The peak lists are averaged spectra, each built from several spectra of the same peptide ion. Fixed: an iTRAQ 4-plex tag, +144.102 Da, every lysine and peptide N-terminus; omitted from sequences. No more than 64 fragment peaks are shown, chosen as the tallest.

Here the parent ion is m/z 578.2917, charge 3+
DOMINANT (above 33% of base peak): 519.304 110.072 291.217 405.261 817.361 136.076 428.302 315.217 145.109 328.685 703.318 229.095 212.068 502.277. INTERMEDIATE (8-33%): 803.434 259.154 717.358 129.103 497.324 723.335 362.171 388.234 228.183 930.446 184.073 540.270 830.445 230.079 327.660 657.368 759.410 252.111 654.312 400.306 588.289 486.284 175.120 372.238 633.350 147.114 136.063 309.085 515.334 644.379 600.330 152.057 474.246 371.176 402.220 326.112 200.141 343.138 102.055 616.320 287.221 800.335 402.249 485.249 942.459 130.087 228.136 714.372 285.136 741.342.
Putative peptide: NTNNDNIFHNNK (prob. 99%)
PTMs: only the fixed ones; Molecular formula: C67[13C]6H113N23[15N]2O24; Calculated monoisotopic mass: 1731.8532 Da; Intensity explained: 53%; Bonds covered: 10 of 11; Residues the ladder does not order: T2-N3
Assigned peaks:
ion	m/z
y3	519.304
H immonium	110.072
y1	291.217
y2	405.261
b6	817.361
whole tag	145.109
y4(2+)	328.685
b5	703.318
internal NN	229.095
y3-NH3	502.277
y5	803.434
b1	259.154
y2-NH3	388.234
b7	930.446
internal ND	230.079
internal HN	252.111
b4	588.289
b3	474.246
y5(2+)	402.220
internal NI-CO	200.141
b6-NH3	800.335
internal NI	228.136
internal FH	285.136

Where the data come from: The sample under study is from Plasmodium falciparum. Fragmentation type: HCD.